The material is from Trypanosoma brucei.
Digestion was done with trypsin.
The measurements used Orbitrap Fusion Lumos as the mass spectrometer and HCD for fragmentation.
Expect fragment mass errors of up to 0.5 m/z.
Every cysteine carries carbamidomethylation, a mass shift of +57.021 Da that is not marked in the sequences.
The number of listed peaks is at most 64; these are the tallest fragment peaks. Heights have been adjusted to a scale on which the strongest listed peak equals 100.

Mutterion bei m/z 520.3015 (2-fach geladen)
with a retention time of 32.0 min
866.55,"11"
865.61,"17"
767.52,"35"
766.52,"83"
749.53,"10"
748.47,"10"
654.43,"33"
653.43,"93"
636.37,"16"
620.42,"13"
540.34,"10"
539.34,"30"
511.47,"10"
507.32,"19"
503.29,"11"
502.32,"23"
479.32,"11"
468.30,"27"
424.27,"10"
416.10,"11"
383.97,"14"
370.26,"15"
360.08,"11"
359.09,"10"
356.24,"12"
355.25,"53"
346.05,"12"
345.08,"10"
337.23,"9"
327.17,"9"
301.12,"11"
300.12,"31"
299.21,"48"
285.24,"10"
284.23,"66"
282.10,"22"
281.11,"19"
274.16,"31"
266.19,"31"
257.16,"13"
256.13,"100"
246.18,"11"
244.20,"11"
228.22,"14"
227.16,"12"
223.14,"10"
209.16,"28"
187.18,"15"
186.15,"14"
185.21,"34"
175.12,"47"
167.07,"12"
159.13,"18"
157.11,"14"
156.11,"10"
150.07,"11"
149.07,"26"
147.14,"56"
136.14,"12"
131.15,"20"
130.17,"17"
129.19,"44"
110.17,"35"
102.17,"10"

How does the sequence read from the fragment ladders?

The 2+ precursor at m/z 520.3015 corresponds to a neutral mass of 1038.588 Da.

In the y series, reading runs from the C-terminus and begins at water plus a proton (19.018):
y2 284.23: +265.21 = a gap, perhaps H + K/Q
y3 355.25: +71.02 = A
y4 468.30: +113.05 = L/I
y5 539.34: +71.04 = A
y6 653.43: +114.09 = N
y7 766.52: +113.09 = L/I
y8 865.61: +99.09 = V
Last y -> MH+ (whole peptide): 173.99 = perhaps S + S

b series, N-terminal end first, starting from the mass of a proton (1.007):
b2 175.12: +174.11 = perhaps S + S
b3 274.16: +99.04 = V

Putting the steps together: {174.11}VLNALA{265.21}. This is not a full sequence. Leu and Ile weigh the same, so both are written L.

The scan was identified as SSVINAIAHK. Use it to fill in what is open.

SS accounts for the 174.11 gap (calc. 174.064).
HK accounts for the 265.21 gap (calc. 265.154).
Whole peptide: calculated 1038.582 Da, measured 1038.588.

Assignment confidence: almost certain
Interpreted peaks:
  110.17 imm. H
  129.19 y1-H2O
  147.14 y1 or a2
  157.11 b2-H2O
  175.12 b2
  246.18 a3
  256.13 b3-H2O
  266.19 y2-H2O
  274.16 b3
  284.23 y2
  337.23 y3-H2O
  355.25 y3
  356.24 y3 M+1
  383.97 y7^2+
  468.30 y4
  511.47 precursor-H2O^2+
  539.34 y5
  540.34 y5 M+1
  636.37 y6-NH3
  653.43 y6
  654.43 y6 M+1
  766.52 y7
  767.52 y7 M+1
  865.61 y8
  866.55 y8 M+1